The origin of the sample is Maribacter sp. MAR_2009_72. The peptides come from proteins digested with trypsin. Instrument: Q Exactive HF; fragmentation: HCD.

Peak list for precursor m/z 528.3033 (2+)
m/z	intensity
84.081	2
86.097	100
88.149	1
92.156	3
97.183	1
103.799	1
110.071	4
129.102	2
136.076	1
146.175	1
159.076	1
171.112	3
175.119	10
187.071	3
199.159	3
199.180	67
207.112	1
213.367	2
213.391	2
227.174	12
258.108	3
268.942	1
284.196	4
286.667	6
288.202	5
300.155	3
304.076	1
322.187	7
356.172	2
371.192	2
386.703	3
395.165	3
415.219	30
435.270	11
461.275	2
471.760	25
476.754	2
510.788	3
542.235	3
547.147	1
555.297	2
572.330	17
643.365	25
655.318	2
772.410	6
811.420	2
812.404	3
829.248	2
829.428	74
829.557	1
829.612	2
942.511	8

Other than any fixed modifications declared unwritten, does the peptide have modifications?
The answer is no.

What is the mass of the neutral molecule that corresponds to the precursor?
It is 1054.592 Da, since (m/z − 1.00728) × 2 gives that value.

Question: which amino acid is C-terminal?
Arginine [R].

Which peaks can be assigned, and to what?
86.097 imm. L/I, 110.071 imm. H, 159.076 GE-CO internal, 171.112 LG internal, 175.119 y1, 187.071 GE internal, 199.180 a2, 227.174 b2, 258.108 GEA internal, 284.196 b3, 286.667 y4++, 288.202 y2, 300.155 LGE internal, 322.187 y5++, 356.172 AHF internal, 371.192 LGEA internal, 386.703 y6++, 395.165 GEAH internal, 415.219 y7++, 435.270 y3, 471.760 y8++, 555.297 y4-NH3, 572.330 y4, 643.365 y5, 772.410 y6, 811.420 y7-H2O, 812.404 y7-NH3, 829.428 y7, 942.511 y8

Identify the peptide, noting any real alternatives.
LLGEAHFLR 99%